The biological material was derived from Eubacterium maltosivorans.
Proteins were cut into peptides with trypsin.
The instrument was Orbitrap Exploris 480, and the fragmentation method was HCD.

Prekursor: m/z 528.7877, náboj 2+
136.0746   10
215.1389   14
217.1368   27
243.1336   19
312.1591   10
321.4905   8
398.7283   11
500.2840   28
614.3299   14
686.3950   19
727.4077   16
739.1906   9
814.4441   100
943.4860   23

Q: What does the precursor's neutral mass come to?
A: 1055.561 Da, i.e. (m/z − 1.00728) × 2.

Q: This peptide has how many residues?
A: The peptide has 9 residues.

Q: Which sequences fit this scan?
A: LESLNPVER (99%)

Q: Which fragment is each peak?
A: {"500.2840": "y4", "614.3299": "y5", "727.4077": "y6", "814.4441": "y7", "943.4860": "y8", "243.1336": "b2", "312.1591": "b3-H2O", "215.1389": "a2"}

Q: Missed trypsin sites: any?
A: No, none.

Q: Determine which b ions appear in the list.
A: b2.

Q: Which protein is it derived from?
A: SigB/SigF/SigG family RNA polymerase sigma factor (CPZ25_016955, A0A4P9CE13), residues 200 to 208.

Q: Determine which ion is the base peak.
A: The ion y7 accounts for m/z 814.4441: the last 7 residues (SLNPVER), charge 1+.